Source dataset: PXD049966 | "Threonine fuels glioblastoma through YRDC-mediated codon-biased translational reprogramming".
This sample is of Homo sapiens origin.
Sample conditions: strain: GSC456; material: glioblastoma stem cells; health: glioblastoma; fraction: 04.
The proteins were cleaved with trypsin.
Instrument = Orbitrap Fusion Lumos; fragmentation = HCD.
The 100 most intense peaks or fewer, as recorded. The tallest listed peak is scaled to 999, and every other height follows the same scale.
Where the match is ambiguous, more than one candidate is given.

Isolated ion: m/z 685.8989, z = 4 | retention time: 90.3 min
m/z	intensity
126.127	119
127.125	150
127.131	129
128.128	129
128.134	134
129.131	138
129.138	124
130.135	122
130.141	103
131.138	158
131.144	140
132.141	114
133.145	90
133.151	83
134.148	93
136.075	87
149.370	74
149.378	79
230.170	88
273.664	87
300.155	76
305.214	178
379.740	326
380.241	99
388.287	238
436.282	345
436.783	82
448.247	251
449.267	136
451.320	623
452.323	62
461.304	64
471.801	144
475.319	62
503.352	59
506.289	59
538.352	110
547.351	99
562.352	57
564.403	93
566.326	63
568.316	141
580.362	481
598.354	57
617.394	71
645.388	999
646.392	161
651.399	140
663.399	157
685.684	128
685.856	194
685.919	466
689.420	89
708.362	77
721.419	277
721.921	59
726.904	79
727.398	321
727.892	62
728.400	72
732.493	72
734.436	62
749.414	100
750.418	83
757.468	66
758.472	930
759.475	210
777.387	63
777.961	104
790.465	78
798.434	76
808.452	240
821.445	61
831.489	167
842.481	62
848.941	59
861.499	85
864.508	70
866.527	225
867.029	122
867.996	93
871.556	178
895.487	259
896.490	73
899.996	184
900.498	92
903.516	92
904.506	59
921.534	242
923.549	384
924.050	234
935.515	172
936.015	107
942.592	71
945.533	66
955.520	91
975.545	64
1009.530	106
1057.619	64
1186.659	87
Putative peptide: [+304.2071]-SGPVILADEIK[+304.2071]NPAM[+15.9949]EK[+304.2071]
Estimated confidence: 99%
Could also be: none
Modified residues: a TMTpro tag on the N-terminus, a TMTpro tag on K11, oxidation on M15 and a TMTpro tag on K17
Elemental formula: C103[13C]21H209N23[15N]6O36S
Residues the ladder does not order: S1-G2, P3-V4
Fragment ions:
b4: 645.388
b5: 758.472
y1: 451.320
y2: 580.362
b12++: 923.549
y3: 727.398
y7++: 721.419
y5: 895.487
y5++: 448.247
b12++ 13C: 924.050
b11++: 866.527
b5 13C: 759.475
y10++: 899.996
b6: 871.556
cleaved tag: 305.214
y11++: 935.515
y5-CH4SO: 831.489
b4 13C: 646.392
reporter: 131.138
y3-CH4SO: 663.399
reporter: 127.125
reporter: 131.144
reporter: 129.131
b2: 449.267
reporter: 128.134
reporter: 128.128
reporter: 127.131
reporter: 129.138
b11++ 13C: 867.029
reporter: 130.135
reporter: 126.127
reporter: 132.141
y11++ 13C: 936.015
y6: 1009.530
y8++: 777.961
reporter: 130.141
int(K[+304.2071]N): 547.351
reporter: 134.148
y10-CH4SO++: 867.996
y11-CH4SO++: 903.516
y10++ 13C: 900.498
reporter: 133.145
y7-CH4SO++: 689.420
b9: 1186.659
reporter: 133.151
int(DEIK[+304.2071]): 790.465
y4: 798.434
int(LAD): 300.155
y5 13C: 896.490
y3 13C: 728.400
b7: 942.592
a4: 617.394
y6-CH4SO: 945.533
b8: 1057.619
y1 13C: 452.323
y9++: 842.481
y4-CH4SO: 734.436
y7++ 13C: 721.921
y2-H2O: 562.352